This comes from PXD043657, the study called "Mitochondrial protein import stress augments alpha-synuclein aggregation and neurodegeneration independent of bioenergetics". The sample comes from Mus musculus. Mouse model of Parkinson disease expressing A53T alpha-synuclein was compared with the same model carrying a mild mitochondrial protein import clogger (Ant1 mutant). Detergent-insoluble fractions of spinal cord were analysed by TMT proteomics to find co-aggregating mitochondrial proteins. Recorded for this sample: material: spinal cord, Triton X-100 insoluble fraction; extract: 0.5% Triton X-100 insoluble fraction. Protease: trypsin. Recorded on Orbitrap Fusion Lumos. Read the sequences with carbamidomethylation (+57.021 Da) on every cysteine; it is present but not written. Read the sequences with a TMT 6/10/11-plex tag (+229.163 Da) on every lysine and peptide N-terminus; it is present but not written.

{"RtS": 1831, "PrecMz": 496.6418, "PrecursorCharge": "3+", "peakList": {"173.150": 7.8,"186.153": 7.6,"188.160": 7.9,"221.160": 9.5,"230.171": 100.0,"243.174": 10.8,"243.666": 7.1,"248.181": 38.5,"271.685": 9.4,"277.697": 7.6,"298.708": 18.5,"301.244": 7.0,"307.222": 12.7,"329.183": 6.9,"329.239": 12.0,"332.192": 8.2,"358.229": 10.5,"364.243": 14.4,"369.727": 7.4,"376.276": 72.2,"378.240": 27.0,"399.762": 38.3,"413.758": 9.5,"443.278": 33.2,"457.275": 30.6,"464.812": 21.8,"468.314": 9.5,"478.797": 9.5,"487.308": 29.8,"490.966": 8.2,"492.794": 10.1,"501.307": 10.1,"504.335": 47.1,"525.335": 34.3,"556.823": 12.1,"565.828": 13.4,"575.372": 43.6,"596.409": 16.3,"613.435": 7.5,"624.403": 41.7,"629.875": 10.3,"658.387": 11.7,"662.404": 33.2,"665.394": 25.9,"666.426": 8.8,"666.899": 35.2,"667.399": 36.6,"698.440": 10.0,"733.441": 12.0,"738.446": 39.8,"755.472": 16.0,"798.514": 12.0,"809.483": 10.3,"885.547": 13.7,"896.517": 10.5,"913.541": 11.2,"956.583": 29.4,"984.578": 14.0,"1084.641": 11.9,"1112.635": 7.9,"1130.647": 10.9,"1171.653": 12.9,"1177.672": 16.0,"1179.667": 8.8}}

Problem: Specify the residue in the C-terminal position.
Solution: Lysine (K)

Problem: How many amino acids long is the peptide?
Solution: A total of 10 residues.

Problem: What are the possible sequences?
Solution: VRGVNASAQK, probability 99%

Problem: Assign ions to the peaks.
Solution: 230.171 -> whole tag, 243.174 -> b2²⁺, 271.685 -> b3²⁺, 301.244 -> a1, 329.239 -> b1, 369.727 -> b5-NH3²⁺, 376.276 -> y1, 378.240 -> b5²⁺, 413.758 -> b6²⁺, 457.275 -> b7²⁺, 468.314 -> b2-NH3, 487.308 -> y2-NH3, 490.966 -> precursor-NH3³⁺, 492.794 -> b8²⁺, 504.335 -> y2, 525.335 -> b3-NH3, 556.823 -> b9²⁺, 575.372 -> y3, 624.403 -> b4-NH3, 662.404 -> y4, 733.441 -> y5, 738.446 -> b5-NH3, 755.472 -> b5, 809.483 -> b6-NH3, 885.547 -> a7, 896.517 -> b7-NH3, 913.541 -> b7, 956.583 -> a8, 984.578 -> b8, 1084.641 -> a9, 1112.635 -> b9

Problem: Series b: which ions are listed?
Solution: b1, b2, b3, b5, b6, b7, b8 and b9.